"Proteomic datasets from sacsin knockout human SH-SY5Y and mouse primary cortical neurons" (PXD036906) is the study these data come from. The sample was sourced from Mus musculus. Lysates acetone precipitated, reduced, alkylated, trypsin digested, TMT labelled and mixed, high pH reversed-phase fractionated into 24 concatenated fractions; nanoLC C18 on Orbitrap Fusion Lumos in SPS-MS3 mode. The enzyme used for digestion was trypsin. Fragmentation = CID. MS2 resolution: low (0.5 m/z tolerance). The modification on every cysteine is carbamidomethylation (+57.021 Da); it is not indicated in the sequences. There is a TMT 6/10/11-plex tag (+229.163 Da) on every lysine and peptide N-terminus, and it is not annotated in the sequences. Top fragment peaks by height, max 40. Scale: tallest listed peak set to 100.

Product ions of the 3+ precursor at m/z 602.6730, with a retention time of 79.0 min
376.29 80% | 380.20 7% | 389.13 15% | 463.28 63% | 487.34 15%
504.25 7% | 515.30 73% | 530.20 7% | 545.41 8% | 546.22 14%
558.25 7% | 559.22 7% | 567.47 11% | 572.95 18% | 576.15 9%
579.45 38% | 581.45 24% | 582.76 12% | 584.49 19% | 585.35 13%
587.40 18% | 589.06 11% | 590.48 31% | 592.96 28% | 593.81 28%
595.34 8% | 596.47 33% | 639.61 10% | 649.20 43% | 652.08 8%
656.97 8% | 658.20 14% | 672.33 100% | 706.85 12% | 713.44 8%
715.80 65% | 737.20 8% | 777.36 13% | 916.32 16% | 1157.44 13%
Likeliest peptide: VTDEELLQWSK (high)
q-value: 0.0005
Protein: Coiled-coil domain-containing protein 85A (Ccdc85a, Q5SP85)
Taxon: Mus musculus
Measured neutral mass: 1804.997 Da
Residues the ladder does not order: V1-D3, E4-L6
Annotation:
  376.29 y1
  389.13 y4^2
  463.28 y2
  515.30 b7^2
  545.41 b3
  579.45 b8^2
  596.47 precursor-H2O^3
  649.20 y3
  672.33 b9^2
  706.85 b10-H2O^2
  715.80 b10^2
  777.36 y4
  916.32 b6
  1157.44 b8